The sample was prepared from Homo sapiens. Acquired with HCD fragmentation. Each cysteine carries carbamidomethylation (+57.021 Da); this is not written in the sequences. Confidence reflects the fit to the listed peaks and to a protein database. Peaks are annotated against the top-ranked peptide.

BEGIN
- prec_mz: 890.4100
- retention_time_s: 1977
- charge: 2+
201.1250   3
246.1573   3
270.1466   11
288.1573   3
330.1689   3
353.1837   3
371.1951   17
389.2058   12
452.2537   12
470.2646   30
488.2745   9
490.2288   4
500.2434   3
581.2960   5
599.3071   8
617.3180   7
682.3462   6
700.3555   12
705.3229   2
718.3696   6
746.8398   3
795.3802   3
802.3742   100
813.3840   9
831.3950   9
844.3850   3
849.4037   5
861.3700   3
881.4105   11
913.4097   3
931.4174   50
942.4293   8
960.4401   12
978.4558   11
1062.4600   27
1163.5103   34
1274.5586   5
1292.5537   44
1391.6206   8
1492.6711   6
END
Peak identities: y2 +AR (246.1573), y4 +DE (490.2288), y6 +SQ (705.3229), y7 +P (802.3742), y8 +E (931.4174), y9 +M (1062.4600), y10 +T (1163.5103), y11 +E (1292.5537), y12 +V (1391.6206), y13 +T (1492.6711), y13 2+ (746.8398), b3 +STV (288.1573), b4 +T (389.2058), b5 +V (488.2745), b6 +E (617.3180), b7 +T (718.3696), b8 +M (849.4037), b9 +E (978.4558), y8-H2O (913.4097), b3-H2O (270.1466), b4-H2O (371.1951), b5-H2O (470.2646), b6-H2O (599.3071), b7-H2O (700.3555), b8-H2O (831.3950), b9-H2O (960.4401), precursor-H2O 2+ (881.4105), internal TV (201.1250), internal TVE (330.1689)
Peptide call: STVTVETMEPSQDEAR - 99%
Modified residues: none
Error: +3.5 ppm
Protein match: Leucine-rich repeat-containing protein 4C (LRRC4C, Q9HCJ2)
Location: 455-470
Organism: Homo sapiens
Precursor neutral mass: 1778.805 Da
Stretches of unproven order: S1-V3, S11-Q12, D13-E14, A15-R16